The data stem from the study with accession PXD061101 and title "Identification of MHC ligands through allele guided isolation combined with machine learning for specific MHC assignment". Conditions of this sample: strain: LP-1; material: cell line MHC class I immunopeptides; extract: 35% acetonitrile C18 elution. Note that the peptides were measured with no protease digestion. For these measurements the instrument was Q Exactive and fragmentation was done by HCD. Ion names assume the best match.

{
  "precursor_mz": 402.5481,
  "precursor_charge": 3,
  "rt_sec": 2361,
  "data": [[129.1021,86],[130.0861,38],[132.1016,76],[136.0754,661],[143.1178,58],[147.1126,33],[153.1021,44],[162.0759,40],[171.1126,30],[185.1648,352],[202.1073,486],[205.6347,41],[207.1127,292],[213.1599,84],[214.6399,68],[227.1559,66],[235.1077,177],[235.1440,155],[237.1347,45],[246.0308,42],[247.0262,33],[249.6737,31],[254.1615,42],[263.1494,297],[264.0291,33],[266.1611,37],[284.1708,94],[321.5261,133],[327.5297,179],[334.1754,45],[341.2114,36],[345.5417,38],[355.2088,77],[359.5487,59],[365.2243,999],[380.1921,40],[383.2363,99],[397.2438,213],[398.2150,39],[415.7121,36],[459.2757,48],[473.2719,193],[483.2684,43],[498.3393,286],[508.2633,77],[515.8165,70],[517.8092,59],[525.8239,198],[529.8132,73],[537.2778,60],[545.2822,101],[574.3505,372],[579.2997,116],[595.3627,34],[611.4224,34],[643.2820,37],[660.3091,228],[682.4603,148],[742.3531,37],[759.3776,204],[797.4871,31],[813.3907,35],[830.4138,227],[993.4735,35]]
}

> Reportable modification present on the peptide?
No, there is none to report.

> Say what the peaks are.
129.1021 [y1-H2O], 130.0861 [y1-NH3], 136.0754 [immonium Y], 147.1126 [y1], 185.1648 [a2], 213.1599 [b2], 266.1611 [y2-H2O], 284.1708 [y2], 334.1754 [int VYA], 380.1921 [y6(2+)], 398.2150 [y3], 415.7121 [y7(2+)], 545.2822 [y4], 643.2820 [y5-NH3], 660.3091 [y5], 742.3531 [y6-NH3], 759.3776 [y6], 813.3907 [y7-NH3], 830.4138 [y7], 993.4735 [y8]

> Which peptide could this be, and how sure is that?
IVYAVDFNHK (confidence 99%)
Likely co-fragmented peptide: RPRDALPRLL [z=3] - 132.1016 [y1], 254.1615 [b2], 498.3393 [y4], 611.4224 [y5], 682.4603 [y6], 797.4871 [y7]